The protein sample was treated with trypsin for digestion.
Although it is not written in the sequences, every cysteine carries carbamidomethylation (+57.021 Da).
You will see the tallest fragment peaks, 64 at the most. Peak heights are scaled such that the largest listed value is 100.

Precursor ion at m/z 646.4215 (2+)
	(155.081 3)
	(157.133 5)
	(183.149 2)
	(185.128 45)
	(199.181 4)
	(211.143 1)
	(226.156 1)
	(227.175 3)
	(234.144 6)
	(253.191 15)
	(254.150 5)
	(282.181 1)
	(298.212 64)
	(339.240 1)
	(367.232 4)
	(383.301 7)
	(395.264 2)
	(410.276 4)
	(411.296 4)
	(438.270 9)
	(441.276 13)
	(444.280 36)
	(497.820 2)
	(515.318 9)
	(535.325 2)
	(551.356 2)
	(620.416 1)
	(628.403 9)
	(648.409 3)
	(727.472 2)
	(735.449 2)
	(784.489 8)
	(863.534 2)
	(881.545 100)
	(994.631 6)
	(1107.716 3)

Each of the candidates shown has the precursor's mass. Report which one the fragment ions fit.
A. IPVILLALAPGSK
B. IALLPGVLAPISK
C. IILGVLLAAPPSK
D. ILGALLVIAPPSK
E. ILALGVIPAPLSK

It is B, IALLPGVLAPISK.

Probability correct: 99%
Explained peaks: 155.081 [internal PG], 157.133 [a2+], 183.149 [internal LP-CO], 185.128 [b2+], 199.181 [internal LL-CO], 211.143 [internal LP], 227.175 [internal LL], 234.144 [y2+], 254.150 [internal PGV], 282.181 [internal LAP], 298.212 [b3+], 367.232 [internal LPGV], 383.301 [a4+], 395.264 [internal ALLP], 411.296 [b4+], 438.270 [internal PGVLA], 441.276 [y9++], 444.280 [y4+], 497.820 [y10++], 515.318 [y5+], 535.325 [internal PGVLAP], 628.403 [y6+], 727.472 [y7+], 784.489 [y8+], 863.534 [y9-H2O+], 881.545 [y9+], 994.631 [y10+], 1107.716 [y11+]